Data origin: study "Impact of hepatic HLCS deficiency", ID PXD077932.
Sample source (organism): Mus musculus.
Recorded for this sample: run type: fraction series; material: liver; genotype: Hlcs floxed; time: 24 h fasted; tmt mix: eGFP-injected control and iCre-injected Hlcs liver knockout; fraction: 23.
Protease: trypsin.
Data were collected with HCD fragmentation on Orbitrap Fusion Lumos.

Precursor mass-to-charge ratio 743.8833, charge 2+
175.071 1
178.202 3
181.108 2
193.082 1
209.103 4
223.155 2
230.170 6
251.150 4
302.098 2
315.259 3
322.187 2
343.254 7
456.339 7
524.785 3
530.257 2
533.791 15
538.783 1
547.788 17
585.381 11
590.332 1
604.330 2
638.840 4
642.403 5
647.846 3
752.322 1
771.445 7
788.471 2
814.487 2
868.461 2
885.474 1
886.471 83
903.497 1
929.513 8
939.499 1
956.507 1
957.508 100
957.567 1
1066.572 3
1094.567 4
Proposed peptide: (+229.16)-LLEGEDAHLSSS - 99%
Molecular formula: C60[13C]4H104N15[15N]O24
Mass error: +0.4 ppm
Explained intensity: 90%
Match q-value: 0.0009
Precursor neutral mass: 1485.752 Da
Residues whose order the peaks leave open: none
Peak assignments: b7 (957.508), b6 (886.471), b8++ (547.788), b3 (585.381), a7 (929.513), b5 (771.445), b2 (456.339), b1 (343.254), intact tag (230.170), b4 (642.403), internal HL (251.150), internal AH (209.103), b10-H2O++ (638.840), b8 (1094.567), b10++ (647.846), a1 (315.259), a8 (1066.572), internal HL-CO (223.155), b6-H2O (868.461), y5 (530.257), b9++ (604.330), internal GED (302.098), internal AHL (322.187), internal AH-CO (181.108), b8-H2O++ (538.783), b7-H2O (939.499), y2 (193.082), y2-H2O (175.071)